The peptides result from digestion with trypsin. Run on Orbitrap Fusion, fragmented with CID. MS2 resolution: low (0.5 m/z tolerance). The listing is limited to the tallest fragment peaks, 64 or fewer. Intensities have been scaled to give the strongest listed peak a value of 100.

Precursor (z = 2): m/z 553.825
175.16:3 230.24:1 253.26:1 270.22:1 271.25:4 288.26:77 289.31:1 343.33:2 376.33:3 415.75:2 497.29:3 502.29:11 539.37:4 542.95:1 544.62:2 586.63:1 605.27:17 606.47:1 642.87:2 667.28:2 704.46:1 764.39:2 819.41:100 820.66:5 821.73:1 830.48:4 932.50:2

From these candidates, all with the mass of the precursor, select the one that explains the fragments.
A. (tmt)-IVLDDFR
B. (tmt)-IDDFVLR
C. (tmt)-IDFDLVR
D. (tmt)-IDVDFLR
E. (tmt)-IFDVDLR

E, i.e. (tmt)-IFDVDLR. b and y ions that find a matching peak: 4 for A, 6 for B, 6 for C, 6 for D and 9 for E.

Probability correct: 99%
Explained peaks: 175.16 is y1, 270.22 is y2-H2O, 271.25 is y2-NH3, 288.26 is y2, 502.29 is y4, 605.27 is b3, 606.47 is b3 isotope, 704.46 is b4, 819.41 is b5, 932.50 is b6